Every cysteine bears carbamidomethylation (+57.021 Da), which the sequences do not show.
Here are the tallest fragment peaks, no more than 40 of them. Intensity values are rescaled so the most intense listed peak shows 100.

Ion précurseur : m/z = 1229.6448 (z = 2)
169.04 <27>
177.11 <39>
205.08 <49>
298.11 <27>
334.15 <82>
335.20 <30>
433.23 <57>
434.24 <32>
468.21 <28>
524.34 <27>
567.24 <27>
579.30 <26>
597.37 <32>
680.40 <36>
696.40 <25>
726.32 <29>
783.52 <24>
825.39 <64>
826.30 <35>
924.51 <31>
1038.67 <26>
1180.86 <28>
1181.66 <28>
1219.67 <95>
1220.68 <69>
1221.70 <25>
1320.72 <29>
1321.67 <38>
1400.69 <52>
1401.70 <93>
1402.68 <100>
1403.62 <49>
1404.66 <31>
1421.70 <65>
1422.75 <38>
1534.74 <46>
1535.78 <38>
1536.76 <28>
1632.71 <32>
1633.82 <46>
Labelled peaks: none
Leading candidate: unassigned
Precursor neutral mass: 2457.275 Da

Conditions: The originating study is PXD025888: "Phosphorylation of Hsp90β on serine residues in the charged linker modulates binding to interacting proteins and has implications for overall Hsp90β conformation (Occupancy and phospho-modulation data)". The specimen is from Homo sapiens. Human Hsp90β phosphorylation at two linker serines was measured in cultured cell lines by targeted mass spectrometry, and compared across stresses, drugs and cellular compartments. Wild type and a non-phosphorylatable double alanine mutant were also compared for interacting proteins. Acquired on Orbitrap Fusion. Fragments were measured at unit resolution, so match them within 0.5 m/z.